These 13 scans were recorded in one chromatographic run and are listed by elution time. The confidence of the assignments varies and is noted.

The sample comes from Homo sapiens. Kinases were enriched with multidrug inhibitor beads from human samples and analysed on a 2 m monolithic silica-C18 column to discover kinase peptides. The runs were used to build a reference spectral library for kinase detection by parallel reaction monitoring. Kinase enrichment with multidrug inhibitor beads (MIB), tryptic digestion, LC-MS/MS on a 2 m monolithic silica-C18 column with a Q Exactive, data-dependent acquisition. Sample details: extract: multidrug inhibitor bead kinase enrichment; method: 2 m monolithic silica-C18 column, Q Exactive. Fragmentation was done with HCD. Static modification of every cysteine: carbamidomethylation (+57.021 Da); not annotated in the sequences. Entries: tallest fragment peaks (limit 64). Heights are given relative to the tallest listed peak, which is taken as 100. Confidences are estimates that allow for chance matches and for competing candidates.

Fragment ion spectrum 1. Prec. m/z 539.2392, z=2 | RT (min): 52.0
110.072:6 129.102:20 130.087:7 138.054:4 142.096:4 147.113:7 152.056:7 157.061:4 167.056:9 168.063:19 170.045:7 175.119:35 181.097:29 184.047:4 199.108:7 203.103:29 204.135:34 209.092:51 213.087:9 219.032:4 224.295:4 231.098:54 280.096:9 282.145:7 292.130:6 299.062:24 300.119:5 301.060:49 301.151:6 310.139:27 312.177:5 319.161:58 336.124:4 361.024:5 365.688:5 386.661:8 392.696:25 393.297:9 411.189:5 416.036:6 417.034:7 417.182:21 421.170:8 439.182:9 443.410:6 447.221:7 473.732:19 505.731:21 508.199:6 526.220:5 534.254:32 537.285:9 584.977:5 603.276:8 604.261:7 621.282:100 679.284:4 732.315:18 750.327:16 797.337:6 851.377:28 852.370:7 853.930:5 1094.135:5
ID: EPTESSQN[+0.9840]GK
Confidence: 98%
Also possible: none found
Calculated monoisotopic mass: 1076.4622 Da; Share of listed intensity explained: 57%
Annotated peaks: y1-H2O (129.102) | y1-NH3 (130.087) | y1 (147.113) | a2 (199.108) | internal-TE-CO (203.103) | y2 (204.135) | b2-H2O (209.092) | internal-TE-H2O (213.087) | internal-TE (231.098) | y3-H2O (301.151) | b3-H2O (310.139) | y3 (319.161) | y8-H2O++ (417.182) | b4-H2O (439.182) | y4 (447.221) | b5-H2O (526.220) | y5 (534.254) | y6-H2O (603.276) | y6-NH3 (604.261) | y6 (621.282) | y7-H2O (732.315) | y7 (750.327) | y8 (851.377)

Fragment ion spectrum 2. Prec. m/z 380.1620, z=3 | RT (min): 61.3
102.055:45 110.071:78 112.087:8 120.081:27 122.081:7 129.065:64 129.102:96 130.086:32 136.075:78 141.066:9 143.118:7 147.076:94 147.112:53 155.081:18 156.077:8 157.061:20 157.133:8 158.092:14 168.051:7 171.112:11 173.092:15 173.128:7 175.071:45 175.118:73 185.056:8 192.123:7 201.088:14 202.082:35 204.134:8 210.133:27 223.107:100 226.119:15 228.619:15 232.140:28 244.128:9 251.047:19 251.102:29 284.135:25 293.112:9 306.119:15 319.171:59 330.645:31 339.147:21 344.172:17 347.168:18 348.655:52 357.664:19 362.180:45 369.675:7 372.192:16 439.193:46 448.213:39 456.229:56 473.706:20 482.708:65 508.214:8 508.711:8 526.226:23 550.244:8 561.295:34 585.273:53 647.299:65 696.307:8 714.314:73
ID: SSSYEQ[+0.9840]HGSR
Confidence: 99%
Also possible: none found
Calculated monoisotopic mass: 1137.4687 Da; Share of listed intensity explained: 56%
Annotated peaks: Imm-E (102.055) | Imm-H (110.071) | Imm-R-NH3 (112.087) | Imm-Y (136.075) | a2 (147.076) | b2-H2O (157.061) | y1-NH3 (158.092) | b2 (175.071) | y1 (175.118) | internal-SY-CO (223.107) | y4++ (228.619) | internal-SY (251.102) | y5-H2O++ (284.135) | internal-YE (293.112) | y3 (319.171) | y6-H2O++ (348.655) | y6++ (357.664) | y7++ (439.193) | y4 (456.229) | y8-H2O++ (473.706) | y8++ (482.708) | y9++ (526.226) | y5 (585.273) | y6-H2O (696.307) | y6 (714.314)

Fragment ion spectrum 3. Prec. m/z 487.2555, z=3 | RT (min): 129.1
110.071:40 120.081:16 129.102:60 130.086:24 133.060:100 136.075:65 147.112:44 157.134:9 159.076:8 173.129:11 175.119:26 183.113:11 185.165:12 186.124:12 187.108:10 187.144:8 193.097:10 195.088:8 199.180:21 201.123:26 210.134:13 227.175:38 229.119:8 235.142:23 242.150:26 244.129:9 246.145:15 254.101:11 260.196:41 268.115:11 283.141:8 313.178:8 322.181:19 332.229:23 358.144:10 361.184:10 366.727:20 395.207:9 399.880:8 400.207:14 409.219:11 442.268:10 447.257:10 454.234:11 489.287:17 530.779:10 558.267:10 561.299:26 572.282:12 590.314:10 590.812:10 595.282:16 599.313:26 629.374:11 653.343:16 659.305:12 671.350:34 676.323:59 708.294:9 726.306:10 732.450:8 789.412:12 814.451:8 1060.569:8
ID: VYHGTLLDNDGKK
Confidence: 99%
Also possible: none found
Calculated monoisotopic mass: 1458.7467 Da; Share of listed intensity explained: 46%
Annotated peaks: Imm-H (110.071) | y1-H2O (129.102) | y1-NH3 (130.086) | Imm-Y (136.075) | y1 (147.112) | a2 (235.142) | y3 (332.229) | y7++ (395.207) | y11+++ (399.880) | internal-HGTL (409.219) | y4 (447.257) | y12+++ (454.234) | y10++ (530.779) | b5 (558.267) | y5 (561.299) | y11-H2O++ (590.314) | y11-H2O++ isotope (590.812) | y11++ (599.313) | b6-H2O (653.343) | y6-NH3 (659.305) | b6 (671.350) | y6 (676.323) | y7 (789.412) | y10 (1060.569)

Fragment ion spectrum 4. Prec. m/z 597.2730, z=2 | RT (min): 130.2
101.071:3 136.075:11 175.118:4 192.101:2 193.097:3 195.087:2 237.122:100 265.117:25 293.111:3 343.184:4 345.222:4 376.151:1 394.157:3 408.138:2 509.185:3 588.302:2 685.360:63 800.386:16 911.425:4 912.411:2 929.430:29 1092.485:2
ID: TYEDPN[+0.9840]QAVR
Confidence: 55%
Also possible: TYEDPNQ[+0.9840]AVR, probability 40%
Annotated peaks (top candidate): Imm-Q (101.071) | Imm-Y (136.075) | y1 (175.118) | a2 (237.122) | b2 (265.117) | internal-YE (293.111) | y6++ (343.184) | y3 (345.222) | b3-H2O (376.151) | b3 (394.157) | internal-YED (408.138) | b4 (509.185) | y5 (588.302) | y6 (685.360) | y7 (800.386) | y8-H2O (911.425) | y8-NH3 (912.411) | y8 (929.430) | y9 (1092.485)

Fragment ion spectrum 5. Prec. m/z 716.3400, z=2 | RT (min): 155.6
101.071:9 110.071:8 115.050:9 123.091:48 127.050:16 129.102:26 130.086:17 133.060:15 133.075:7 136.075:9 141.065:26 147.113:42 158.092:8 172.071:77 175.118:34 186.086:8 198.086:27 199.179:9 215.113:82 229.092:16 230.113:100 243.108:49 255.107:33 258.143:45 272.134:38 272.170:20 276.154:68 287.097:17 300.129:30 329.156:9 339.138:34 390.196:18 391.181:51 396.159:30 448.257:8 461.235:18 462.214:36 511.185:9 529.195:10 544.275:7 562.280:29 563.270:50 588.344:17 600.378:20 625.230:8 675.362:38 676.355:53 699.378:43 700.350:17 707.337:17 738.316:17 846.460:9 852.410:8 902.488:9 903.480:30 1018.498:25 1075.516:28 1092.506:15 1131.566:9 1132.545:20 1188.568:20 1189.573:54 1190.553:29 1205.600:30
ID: GGGAGGGDGGILTAN[+0.9840]EK
Confidence: 99%
Also possible: none found
Calculated monoisotopic mass: 1430.6638 Da; Share of listed intensity explained: 57%
Annotated peaks: b2 (115.050) | y1-H2O (129.102) | y1-NH3 (130.086) | y1 (147.113) | b3 (172.071) | internal-GGA (186.086) | a4 (215.113) | b4 (243.108) | y2-H2O (258.143) | a5 (272.134) | y2 (276.154) | internal-GGGD (287.097) | b5 (300.129) | b6-H2O (339.138) | y3 (391.181) | b7-H2O (396.159) | y4 (462.214) | b8-H2O (511.185) | b8 (529.195) | y5 (563.270) | b10-H2O (625.230) | y6 (676.355) | parent-H2O++ (707.337) | b11-H2O (738.316) | y8 (846.460) | y9 (903.480) | y10 (1018.498) | y11 (1075.516) | y12 (1132.545) | y13 (1189.573)

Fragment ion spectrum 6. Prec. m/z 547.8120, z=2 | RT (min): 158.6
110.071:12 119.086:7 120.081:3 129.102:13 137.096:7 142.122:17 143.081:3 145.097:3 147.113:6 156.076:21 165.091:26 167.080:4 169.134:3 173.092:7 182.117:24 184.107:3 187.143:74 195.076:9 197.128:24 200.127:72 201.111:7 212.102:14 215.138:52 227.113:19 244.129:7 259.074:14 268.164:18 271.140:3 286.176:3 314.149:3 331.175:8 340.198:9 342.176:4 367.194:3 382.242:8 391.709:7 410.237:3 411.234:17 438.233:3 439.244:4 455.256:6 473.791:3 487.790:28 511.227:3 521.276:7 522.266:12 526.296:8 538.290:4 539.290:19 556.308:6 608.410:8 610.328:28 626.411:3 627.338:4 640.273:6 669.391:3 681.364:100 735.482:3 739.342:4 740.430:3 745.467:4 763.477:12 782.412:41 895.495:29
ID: [+43.0058]-RITAAQALAH
Confidence: 90%
Also possible: none found
Calculated monoisotopic mass: 1093.5992 Da; Share of listed intensity explained: 40%
Annotated peaks: Imm-H (110.071) | y1 (156.076) | y2 (227.113) | internal-TAA (244.129) | internal-ITA-H2O (268.164) | internal-AAQ (271.140) | internal-ITA (286.176) | y3 (340.198) | internal-AAQA (342.176) | y8++ (391.709) | y4 (411.234) | y9-H2O++ (439.244) | y5-NH3 (522.266) | y5 (539.290) | y6 (610.328) | y7 (681.364) | y8 (782.412) | y9 (895.495)

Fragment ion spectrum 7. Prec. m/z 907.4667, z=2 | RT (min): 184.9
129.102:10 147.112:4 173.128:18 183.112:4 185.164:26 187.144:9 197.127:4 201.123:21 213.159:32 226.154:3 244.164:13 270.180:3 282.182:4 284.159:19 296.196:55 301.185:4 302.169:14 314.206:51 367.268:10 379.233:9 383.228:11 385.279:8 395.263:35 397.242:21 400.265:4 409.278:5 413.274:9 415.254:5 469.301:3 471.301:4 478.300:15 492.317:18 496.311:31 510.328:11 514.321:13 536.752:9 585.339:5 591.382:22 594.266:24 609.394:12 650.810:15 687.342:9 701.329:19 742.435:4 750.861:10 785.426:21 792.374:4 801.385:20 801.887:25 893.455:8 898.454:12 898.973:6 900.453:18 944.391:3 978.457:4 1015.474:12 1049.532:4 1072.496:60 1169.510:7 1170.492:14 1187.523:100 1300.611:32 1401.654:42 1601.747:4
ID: IVTVTIN[+0.9840]GDDAENARPK
Confidence: 99%
Also possible: none found
Calculated monoisotopic mass: 1812.9218 Da; Share of listed intensity explained: 82%
Annotated peaks: y1-H2O (129.102) | y1 (147.112) | internal-VT-CO (173.128) | internal-VT-H2O (183.112) | a2 (185.164) | internal-VT (201.123) | b2 (213.159) | y2-H2O (226.154) | y2 (244.164) | internal-TVT-H2O (284.159) | b3-H2O (296.196) | internal-TVT (302.169) | b3 (314.206) | a4 (385.279) | b4-H2O (395.263) | y3 (400.265) | b4 (413.274) | internal-TVTI (415.254) | y4 (471.301) | b5-H2O (496.311) | b5 (514.321) | y10++ (536.752) | y5 (585.339) | y11++ (594.266) | b6-H2O (609.394) | y12++ (650.810) | y13++ (701.329) | b7 (742.435) | y14++ (750.861) | y7 (785.426) | y15-H2O++ (792.374) | y15++ (801.385) | y15++ isotope (801.887) | parent-H2O++ (898.454) | y8 (900.453) | y9 (1015.474) | y10 (1072.496) | y11-H2O (1169.510) | y11-NH3 (1170.492) | y11 (1187.523) | y12 (1300.611) | y13 (1401.654)

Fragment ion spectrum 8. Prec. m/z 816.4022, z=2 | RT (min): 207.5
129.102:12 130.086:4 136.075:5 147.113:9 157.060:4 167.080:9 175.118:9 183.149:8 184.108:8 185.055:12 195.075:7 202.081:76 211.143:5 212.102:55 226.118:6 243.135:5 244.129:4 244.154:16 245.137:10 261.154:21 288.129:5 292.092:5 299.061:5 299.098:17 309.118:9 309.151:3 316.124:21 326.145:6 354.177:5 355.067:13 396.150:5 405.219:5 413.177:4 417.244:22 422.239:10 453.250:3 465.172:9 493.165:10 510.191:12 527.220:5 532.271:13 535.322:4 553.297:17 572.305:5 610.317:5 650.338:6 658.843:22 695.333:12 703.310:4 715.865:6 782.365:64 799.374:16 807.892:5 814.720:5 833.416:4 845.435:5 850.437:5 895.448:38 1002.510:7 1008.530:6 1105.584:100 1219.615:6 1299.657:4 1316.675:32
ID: SNNPNPIISYDGVNK
Confidence: 99%
Also possible: none found
Calculated monoisotopic mass: 1630.7951 Da; Share of listed intensity explained: 79%
Annotated peaks: y1-H2O (129.102) | y1-NH3 (130.086) | Imm-Y (136.075) | y1 (147.113) | internal-PI-CO (183.149) | internal-NP-CO (184.108) | b2-NH3 (185.055) | b2 (202.081) | internal-PI (211.143) | internal-NP (212.102) | y2-NH3 (244.129) | y2 (261.154) | a3 (288.129) | b3-NH3 (299.098) | b3 (316.124) | internal-NNP (326.145) | b4-NH3 (396.150) | b4 (413.177) | y4 (417.244) | internal-PNPI (422.239) | b5-NH3 (510.191) | b5 (527.220) | y5 (532.271) | internal-PNPII (535.322) | y10++ (553.297) | y11++ (610.317) | y12++ (658.843) | y6 (695.333) | y13++ (715.865) | y7 (782.365) | parent-NH3++ (807.892) | b8-NH3 (833.416) | b8 (850.437) | y8 (895.448) | y9 (1008.530) | y10 (1105.584) | y11 (1219.615) | y12-NH3 (1299.657) | y12 (1316.675)

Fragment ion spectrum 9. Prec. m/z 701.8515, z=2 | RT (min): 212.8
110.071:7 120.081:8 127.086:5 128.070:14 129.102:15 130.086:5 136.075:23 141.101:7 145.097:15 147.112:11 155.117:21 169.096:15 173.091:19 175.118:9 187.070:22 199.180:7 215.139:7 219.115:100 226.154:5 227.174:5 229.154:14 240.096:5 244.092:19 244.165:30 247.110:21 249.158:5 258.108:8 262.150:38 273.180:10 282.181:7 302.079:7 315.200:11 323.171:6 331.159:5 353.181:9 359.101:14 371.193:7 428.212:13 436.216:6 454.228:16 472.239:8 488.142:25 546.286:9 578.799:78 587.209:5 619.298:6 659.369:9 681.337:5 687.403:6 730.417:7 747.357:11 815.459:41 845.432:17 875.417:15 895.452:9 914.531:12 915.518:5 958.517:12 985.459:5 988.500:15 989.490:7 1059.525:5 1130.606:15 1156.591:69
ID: M[+15.9949]VPALQQELDSR
Confidence: 99%
Also possible: none found
Calculated monoisotopic mass: 1401.6922 Da; Share of listed intensity explained: 40%
Annotated peaks: y1 (175.118) | a2 (219.115) | b2 (247.110) | y2 (262.150) | internal-PAL (282.181) | internal-QEL-H2O (353.181) | internal-QEL (371.193) | y10++ (578.799) | y5 (619.298) | y6 (747.357) | y7 (875.417) | y8 (988.500) | y10 (1156.591)

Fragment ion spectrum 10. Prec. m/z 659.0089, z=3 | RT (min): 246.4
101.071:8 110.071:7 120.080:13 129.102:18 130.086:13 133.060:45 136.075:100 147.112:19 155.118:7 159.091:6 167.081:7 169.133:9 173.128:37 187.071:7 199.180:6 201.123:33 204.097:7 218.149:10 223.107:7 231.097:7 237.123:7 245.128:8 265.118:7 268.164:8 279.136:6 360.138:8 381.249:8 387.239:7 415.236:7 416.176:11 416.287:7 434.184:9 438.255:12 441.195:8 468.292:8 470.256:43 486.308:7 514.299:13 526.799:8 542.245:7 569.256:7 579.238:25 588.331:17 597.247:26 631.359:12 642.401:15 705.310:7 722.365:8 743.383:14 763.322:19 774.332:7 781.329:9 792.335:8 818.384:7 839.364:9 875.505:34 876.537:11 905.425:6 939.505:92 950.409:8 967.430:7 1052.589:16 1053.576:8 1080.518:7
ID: LSYTEESLLPVM[+15.9949]QHLAK
Confidence: 90%
Also possible: none found
Calculated monoisotopic mass: 1974.0132 Da; Share of listed intensity explained: 56%
Annotated peaks: Imm-Q (101.071) | Imm-H (110.071) | y1-H2O (129.102) | y1-NH3 (130.086) | Imm-Y (136.075) | y1 (147.112) | a2 (173.128) | b2 (201.123) | y2 (218.149) | internal-TE (231.097) | internal-YT-CO (237.123) | internal-YT (265.118) | internal-TEE (360.138) | y8-CH4SO++ (438.255) | y4 (468.292) | y8++ (470.256) | y9++ (526.799) | b6-H2O (705.310) | internal-PVM[+15.9949]QHL (722.365) | y6 (743.383) | b7-H2O (792.335) | y8-CH4SO (875.505) | b8-H2O (905.425) | y8 (939.505) | y9 (1052.589)

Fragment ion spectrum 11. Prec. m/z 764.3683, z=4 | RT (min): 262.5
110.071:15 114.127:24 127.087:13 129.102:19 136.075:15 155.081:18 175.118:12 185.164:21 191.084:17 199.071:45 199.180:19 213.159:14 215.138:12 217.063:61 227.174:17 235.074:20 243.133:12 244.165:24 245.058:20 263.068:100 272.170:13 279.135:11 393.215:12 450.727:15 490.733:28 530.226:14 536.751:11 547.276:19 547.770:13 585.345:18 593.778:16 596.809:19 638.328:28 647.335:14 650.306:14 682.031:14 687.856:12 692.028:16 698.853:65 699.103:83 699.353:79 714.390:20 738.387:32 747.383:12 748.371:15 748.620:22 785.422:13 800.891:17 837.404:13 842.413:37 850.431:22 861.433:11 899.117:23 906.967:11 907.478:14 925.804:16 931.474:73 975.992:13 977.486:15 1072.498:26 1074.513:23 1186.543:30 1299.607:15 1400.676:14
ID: M[+15.9949]DPGLSNCTIHIVTVTINGDDAENARPK
Confidence: 99%
Also possible: none found
Calculated monoisotopic mass: 3053.4546 Da; Share of listed intensity explained: 61%
Annotated peaks: Imm-H (110.071) | y1-H2O (129.102) | b2-CH4SO (199.071) | a2 (235.074) | y2 (244.165) | b2-H2O (245.058) | b2 (263.068) | y7++ (393.215) | y8++ (450.727) | b5 (530.226) | y10++ (536.751) | y5 (585.345) | y11++ (593.778) | y12++ (650.306) | y26++++ (698.853) | y26++++ isotope (699.103) | y26++++ 2nd isotope (699.353) | y6 (714.390) | parent-CH4SO++++ (748.371) | parent-CH4SO++++ isotope (748.620) | y7 (785.422) | y15++ (800.891) | y23+++ (842.413) | y16++ (850.431) | y25+++ (899.117) | y17++ (906.967) | y26+++ (931.474) | y10 (1072.498) | y11 (1186.543) | y12 (1299.607) | y13 (1400.676)

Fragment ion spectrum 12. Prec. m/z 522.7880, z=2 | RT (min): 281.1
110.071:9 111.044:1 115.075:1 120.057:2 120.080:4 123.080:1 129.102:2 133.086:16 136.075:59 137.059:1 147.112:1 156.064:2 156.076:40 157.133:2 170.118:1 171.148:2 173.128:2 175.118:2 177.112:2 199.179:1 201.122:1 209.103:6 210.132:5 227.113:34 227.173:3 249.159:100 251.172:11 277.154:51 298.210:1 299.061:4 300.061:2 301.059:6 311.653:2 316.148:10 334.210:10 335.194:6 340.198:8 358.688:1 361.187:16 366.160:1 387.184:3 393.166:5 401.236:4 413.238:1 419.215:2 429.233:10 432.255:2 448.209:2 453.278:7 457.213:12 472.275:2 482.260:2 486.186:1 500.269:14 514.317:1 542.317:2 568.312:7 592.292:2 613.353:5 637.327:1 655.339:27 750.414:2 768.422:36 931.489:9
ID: IYISDLLAH
Confidence: 99%
Also possible: none found
Calculated monoisotopic mass: 1043.5651 Da; Share of listed intensity explained: 72%
Annotated peaks: Imm-H (110.071) | Imm-Y (136.075) | y1 (156.076) | internal-IS-CO (173.128) | internal-LL-CO (199.179) | internal-IS (201.122) | y2-H2O (209.103) | y2 (227.113) | internal-LL (227.173) | a2 (249.159) | b2 (277.154) | internal-LLA (298.210) | internal-ISD (316.148) | y3 (340.198) | internal-DLLA (413.238) | internal-ISDL (429.233) | y4 (453.278) | y5 (568.312) | b5 (592.292) | y6-H2O (637.327) | y6 (655.339) | y7-H2O (750.414) | y7 (768.422) | y8 (931.489)

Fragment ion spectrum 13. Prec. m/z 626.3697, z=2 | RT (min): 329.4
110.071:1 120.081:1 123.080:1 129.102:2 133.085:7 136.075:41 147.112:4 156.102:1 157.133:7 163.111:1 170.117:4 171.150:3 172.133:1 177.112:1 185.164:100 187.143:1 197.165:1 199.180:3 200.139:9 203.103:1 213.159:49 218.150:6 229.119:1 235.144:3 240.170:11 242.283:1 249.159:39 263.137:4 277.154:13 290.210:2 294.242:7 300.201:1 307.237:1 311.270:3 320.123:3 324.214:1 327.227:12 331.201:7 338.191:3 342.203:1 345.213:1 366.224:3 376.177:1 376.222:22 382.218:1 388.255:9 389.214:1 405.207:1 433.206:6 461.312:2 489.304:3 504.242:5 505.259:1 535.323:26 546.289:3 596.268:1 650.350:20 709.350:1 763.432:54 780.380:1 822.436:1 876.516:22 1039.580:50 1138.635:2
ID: LVYIIDFGLAK
Confidence: 99%
Also possible: none found
Calculated monoisotopic mass: 1250.7275 Da; Share of listed intensity explained: 82%
Annotated peaks: Imm-F (120.081) | y1-H2O (129.102) | Imm-Y (136.075) | y1 (147.112) | a2 (185.164) | y2-H2O (200.139) | b2 (213.159) | y2 (218.150) | internal-ID (229.119) | internal-VY-CO (235.144) | internal-YI-CO (249.159) | internal-VY (263.137) | internal-YI (277.154) | internal-DFG (320.123) | internal-IID (342.203) | b3 (376.222) | y7++ (382.218) | y4 (388.255) | internal-IDFG (433.206) | a4 (461.312) | b4 (489.304) | y5 (535.323) | y6 (650.350) | y7 (763.432) | y8 (876.516) | y9 (1039.580)